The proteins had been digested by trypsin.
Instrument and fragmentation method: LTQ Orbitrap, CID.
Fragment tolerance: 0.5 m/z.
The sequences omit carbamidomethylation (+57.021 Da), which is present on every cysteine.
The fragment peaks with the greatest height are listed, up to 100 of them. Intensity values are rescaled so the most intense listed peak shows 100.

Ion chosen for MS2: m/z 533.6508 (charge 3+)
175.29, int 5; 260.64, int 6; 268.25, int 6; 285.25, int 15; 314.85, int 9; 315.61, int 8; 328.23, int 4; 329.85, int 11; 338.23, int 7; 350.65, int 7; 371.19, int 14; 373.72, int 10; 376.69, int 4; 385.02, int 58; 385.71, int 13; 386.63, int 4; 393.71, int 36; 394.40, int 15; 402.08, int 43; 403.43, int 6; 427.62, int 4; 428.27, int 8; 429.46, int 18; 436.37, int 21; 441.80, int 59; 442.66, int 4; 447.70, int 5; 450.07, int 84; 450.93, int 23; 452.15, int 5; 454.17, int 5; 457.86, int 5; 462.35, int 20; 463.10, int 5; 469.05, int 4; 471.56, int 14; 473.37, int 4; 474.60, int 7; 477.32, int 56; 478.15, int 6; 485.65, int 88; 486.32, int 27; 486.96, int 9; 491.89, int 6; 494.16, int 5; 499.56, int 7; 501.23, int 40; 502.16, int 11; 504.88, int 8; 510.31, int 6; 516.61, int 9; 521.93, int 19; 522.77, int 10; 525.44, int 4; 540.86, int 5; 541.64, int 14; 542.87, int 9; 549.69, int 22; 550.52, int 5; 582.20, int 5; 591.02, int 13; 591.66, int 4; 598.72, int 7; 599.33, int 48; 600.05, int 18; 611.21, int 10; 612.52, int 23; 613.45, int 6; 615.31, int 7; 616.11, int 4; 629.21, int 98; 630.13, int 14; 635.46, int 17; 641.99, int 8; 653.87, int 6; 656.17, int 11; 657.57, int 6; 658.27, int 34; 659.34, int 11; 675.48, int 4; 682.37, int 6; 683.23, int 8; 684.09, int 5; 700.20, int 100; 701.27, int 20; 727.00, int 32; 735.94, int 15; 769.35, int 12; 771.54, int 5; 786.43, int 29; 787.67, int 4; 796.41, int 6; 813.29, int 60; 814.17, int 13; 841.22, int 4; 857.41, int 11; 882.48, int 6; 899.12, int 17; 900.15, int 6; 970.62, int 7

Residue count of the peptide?
Number of residues: 14.

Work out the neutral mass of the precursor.
The value is 1597.931 Da, the product of (m/z − 1.00728) and 3.

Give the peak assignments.
y4 402.08; y5 501.23; y6 629.21; y7 700.20; y7²⁺ 350.65; y8 813.29; y9²⁺ 471.56; y13²⁺ 735.94; b2 285.25; b5²⁺ 329.85; b6 786.43; b6²⁺ 393.71; b7²⁺ 450.07; b8²⁺ 485.65; b9²⁺ 549.69; b10²⁺ 599.33; b13²⁺ 727.00; y6-H2O 611.21; b6-NH3 769.35; b5 or y12²⁺ 658.27; y5 13C 502.16; y6 13C 630.13; y7 13C 701.27; y8 13C 814.17

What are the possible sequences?
KRPYIQIAQVPASK
Confidence: firm, 99%

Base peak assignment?
The ion at m/z 700.20 is y7, corresponding to the last 7 residues (AQVPASK), charge 1+.

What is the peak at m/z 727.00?
The peak at m/z 727.00 comes from b13²⁺, that is, the first 13 residues (KRPYIQIAQVPAS), charge 2+.

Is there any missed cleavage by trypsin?
The peptide has 1, after K1.

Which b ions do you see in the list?
b2, b5, b6, b7, b8, b9, b10 and b13.